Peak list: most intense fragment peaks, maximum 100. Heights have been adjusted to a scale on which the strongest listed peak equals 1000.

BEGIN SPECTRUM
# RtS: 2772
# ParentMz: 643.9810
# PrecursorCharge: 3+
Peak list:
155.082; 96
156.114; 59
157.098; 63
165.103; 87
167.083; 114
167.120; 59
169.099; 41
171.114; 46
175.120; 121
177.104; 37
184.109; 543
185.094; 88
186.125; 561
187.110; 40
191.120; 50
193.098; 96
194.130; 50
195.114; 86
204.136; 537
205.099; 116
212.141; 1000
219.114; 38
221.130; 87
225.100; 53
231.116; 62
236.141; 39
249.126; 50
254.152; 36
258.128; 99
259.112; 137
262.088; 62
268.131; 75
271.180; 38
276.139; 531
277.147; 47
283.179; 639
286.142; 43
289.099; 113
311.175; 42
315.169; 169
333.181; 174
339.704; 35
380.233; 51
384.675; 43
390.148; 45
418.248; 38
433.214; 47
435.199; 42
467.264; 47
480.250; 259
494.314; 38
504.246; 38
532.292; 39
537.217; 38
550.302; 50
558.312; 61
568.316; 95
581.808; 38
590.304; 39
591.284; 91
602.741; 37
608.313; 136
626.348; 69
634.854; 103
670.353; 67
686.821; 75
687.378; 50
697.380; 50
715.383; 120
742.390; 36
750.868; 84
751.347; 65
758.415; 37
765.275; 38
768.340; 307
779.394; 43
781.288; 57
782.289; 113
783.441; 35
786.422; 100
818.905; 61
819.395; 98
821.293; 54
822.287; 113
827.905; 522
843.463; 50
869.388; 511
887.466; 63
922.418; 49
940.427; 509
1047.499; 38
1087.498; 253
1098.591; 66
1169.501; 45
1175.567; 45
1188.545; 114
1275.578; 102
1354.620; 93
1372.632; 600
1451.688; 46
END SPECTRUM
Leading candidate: M[Oxidation]KPGKPSTFATC[Carbamidomethyl]QFEGK [confident]
Monoisotopic mass: 1928.9125 Da | Error: +4.5 ppm | Backbone bonds with an ion: 13 of 16 | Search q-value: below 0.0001 | Protein's organism: Bombyx mori | Measured neutral mass: 1928.921 Da | Residues the ladder does not order: M1-K2, P3-G4, G16-K17
Annotation: 204.136: y2, 333.181: y3, 480.250: y4, 608.313: y5, 768.340: y6, 384.675: y6++, 869.388: y7, 435.199: y7++, 940.427: y8, 1087.498: y9, 1188.545: y10, 1275.578: y11, 1372.632: y12, 686.821: y12++, 750.868: y13++, 827.905: y15++, 276.139: b2, 558.312: b5, 742.390: b7, 581.808: b11++, 186.125: y2-H2O, 187.110: y2-NH3, 315.169: y3-H2O, 590.304: y5-H2O, 591.284: y5-NH3, 922.418: y8-H2O, 1354.620: y12-H2O, 818.905: y15-H2O++, 819.395: y15-NH3++, 212.141: b2-CH4SO, 258.128: b2-H2O, 259.112: b2-NH3, 494.314: b5-CH4SO, 155.082: int. PG, 157.098: int. PS-CO, 167.083: int. PS-H2O, 185.094: int. PS, 191.120: int. FA-CO, 219.114: int. FA, 221.130: int. TF-CO, 231.116: int. TF-H2O, 249.126: int. TF, 262.088: int. TC[Carbamidomethyl], 268.131: int. PST-H2O, 283.179: int. KPG, 286.142: int. PST, 289.099: int. C[Carbamidomethyl]Q, 380.233: int. PGKP, 390.148: int. TC[Carbamidomethyl]Q, 433.214: int. PSTF, 467.264: int. PGKPS, 504.246: int. PSTFA, 537.217: int. TC[Carbamidomethyl]QF, 568.316: int. PGKPST

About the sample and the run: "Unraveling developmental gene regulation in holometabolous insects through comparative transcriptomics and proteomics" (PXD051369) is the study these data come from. Taxonomy: Bombyx mori. Sample conditions: material: whole animal; time: egg, freshly laid (white); stage: egg. Digestion protease: trypsin. The fragmentation method was HCD, and the measurements were made on Orbitrap Exploris 480.